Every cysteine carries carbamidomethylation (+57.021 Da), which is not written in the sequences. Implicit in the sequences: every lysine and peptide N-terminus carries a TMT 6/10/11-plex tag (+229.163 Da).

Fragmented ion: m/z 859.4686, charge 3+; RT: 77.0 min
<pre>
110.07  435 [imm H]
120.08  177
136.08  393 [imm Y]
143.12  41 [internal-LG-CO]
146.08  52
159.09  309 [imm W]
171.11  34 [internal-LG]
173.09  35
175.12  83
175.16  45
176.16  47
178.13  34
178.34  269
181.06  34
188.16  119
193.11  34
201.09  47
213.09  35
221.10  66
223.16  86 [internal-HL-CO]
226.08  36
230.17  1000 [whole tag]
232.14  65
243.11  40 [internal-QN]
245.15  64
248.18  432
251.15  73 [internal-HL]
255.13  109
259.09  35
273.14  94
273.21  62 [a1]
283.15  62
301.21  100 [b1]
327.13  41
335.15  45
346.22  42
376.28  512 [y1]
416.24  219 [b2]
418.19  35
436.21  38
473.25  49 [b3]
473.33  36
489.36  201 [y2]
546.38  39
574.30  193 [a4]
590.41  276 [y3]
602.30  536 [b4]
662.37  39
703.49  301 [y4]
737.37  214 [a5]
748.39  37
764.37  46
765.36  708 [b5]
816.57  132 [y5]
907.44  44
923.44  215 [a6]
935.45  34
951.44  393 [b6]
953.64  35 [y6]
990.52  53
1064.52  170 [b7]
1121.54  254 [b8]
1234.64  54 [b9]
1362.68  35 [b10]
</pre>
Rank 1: ADGEYWLGLQNM[+15.9949]HLLTLK - 0.99
Modifications: oxidation on M12 | Share of listed intensity explained: 74% | Bonds covered: 16 of 17 | Observed mass: 2575.384 Da

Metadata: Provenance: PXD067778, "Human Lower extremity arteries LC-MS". The sample is from Homo sapiens. Sample details: material: lower extremity artery. Digestion enzyme: trypsin. Fragment spectra were generated by HCD and measured on TripleTOF 5600.